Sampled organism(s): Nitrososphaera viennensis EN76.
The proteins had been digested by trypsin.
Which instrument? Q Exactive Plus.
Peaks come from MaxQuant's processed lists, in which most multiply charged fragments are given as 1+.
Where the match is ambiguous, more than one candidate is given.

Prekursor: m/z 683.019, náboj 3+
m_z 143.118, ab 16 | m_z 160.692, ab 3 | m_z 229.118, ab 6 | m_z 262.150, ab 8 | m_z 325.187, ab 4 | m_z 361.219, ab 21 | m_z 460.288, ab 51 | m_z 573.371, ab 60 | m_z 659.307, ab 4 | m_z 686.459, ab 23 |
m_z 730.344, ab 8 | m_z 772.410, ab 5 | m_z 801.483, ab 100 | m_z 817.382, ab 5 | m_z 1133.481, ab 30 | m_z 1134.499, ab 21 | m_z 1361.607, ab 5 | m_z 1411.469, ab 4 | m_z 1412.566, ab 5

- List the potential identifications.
  SATQRDASSGDGIDLLVVSR
Confidence in the match: 99%

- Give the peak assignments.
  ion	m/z
y2	262.150
y3	361.219
y4	460.288
y5	573.371
y6	686.459
y7	801.483
b6	659.307
b7	730.344
b8	817.382
b12	1133.481
int(ID)	229.118

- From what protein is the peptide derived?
  Proteasome subunit beta (psmB1, A0A060HGL0), residues 169 to 188.

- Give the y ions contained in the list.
  y2, y3, y4, y5, y6 and y7.